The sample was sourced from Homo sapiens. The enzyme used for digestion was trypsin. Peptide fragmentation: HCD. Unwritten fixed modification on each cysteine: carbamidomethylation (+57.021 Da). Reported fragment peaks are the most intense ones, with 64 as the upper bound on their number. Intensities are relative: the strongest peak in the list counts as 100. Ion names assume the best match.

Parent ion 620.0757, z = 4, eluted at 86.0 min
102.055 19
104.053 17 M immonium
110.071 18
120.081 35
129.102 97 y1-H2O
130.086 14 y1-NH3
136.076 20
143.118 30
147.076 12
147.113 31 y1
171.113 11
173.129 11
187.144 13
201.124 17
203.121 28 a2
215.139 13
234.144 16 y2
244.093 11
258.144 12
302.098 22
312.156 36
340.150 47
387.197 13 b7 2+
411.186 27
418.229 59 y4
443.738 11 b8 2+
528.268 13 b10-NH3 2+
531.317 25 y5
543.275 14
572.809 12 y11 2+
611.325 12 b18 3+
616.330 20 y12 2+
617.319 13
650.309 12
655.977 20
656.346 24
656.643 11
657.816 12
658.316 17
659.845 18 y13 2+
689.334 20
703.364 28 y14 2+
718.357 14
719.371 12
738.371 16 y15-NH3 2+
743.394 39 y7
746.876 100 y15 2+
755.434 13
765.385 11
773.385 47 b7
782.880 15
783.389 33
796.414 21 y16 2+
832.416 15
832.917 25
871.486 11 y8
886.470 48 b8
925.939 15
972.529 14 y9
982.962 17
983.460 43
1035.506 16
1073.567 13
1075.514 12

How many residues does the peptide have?
Peptide length = 24 residues.

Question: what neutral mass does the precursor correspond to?
That works out to 2476.274 Da: (m/z − 1.00728) × 4.

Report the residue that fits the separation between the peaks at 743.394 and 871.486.
A gap of 128.092 fits lysine (K), residue mass 128.095.

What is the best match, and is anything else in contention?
{"MVKPTTDLVSSSSATTKPDIPSSK": "secure, 99%"}

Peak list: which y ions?
y1, y2, y4, y5, y7, y8, y9, y11, y12, y13, y14, y15 and y16.